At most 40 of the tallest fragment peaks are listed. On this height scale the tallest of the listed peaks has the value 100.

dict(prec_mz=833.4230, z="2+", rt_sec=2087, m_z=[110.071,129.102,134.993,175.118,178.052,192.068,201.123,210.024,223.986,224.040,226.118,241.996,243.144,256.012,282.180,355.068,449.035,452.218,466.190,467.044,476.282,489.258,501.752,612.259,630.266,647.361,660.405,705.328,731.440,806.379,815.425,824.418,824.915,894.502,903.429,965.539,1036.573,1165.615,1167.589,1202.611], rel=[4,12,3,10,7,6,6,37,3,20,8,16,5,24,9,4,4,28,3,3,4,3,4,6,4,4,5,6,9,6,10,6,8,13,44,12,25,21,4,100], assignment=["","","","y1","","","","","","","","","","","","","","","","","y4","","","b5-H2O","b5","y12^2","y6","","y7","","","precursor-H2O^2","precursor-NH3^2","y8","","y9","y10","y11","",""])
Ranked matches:
* EENKEAAYAALSLTR [almost certain, 99%]
Calculated monoisotopic mass: 1664.8370 Da
Precursor mass error: -3.3 ppm
Intensity explained: 25%
Cleavages seen: 9 of 14
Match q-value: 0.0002
Stretches of unproven order: E1-N3, A10-L11, S12-T14

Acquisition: Protein cleavage by trypsin. Run on Q Exactive HF.